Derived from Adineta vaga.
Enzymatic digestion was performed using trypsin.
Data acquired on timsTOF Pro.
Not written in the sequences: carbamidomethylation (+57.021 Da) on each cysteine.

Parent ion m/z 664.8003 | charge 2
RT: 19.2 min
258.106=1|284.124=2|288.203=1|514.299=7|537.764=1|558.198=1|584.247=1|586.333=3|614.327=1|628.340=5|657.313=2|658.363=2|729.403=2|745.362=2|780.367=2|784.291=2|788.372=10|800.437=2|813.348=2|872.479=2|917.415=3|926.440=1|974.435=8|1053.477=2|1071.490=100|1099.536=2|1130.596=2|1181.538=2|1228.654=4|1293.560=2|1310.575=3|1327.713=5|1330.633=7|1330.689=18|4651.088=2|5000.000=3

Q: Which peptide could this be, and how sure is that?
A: EQPGECNPELR (secure, 99%)

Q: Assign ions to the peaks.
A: 258.106: b2, 284.124: internal-PGE, 288.203: y2, 514.299: y4, 558.198: internal-PGECN, 628.340: y5, 788.372: y6, 917.415: y7, 974.435: y8, 1053.477: y9-H2O, 1071.490: y9, 1181.538: y10-H2O

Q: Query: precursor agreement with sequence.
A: Against the calculated m/z of 664.7986, the error is +2.5 ppm.

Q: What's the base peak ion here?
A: You are looking at y9 at m/z 1071.490, which corresponds to the last 9 residues (PGECNPELR), charge 1+.